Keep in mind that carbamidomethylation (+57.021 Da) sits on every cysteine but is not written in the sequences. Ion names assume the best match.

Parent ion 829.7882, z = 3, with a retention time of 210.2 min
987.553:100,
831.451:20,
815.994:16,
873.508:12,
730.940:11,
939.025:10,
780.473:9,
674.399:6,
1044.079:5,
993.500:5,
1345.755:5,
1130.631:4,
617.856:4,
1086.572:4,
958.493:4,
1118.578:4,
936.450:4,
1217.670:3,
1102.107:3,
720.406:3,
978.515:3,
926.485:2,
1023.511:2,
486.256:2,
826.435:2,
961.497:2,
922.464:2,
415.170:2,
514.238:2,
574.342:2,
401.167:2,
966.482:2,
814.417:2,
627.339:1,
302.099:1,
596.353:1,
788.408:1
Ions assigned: {"596.353": "y6", "574.342": "y12^2", "617.856": "y13^2", "674.399": "y14^2", "730.940": "y15^2", "780.473": "y16^2", "815.994": "y17^2", "873.508": "y18^2", "939.025": "y19^2", "987.553": "y20^2", "401.167": "b4", "1217.670": "y13-17", "302.099": "internal-GED", "514.238": "internal-PMDAV"}
Top candidate: VGEDLPMDAVLLSPGAAVRPGAPVR (confidence 90%)
Mass error: +4.5 ppm; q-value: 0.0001; Observed mass: 2486.343 Da; Residues the ladder does not order: V1-D4, P14-R19, P20-R25

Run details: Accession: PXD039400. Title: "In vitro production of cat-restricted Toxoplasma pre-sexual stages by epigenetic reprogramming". Species in the dataset: Homo sapiens and Toxoplasma gondii RH. Digestion: trypsin. The experiment used Q Exactive HF as its mass spectrometer.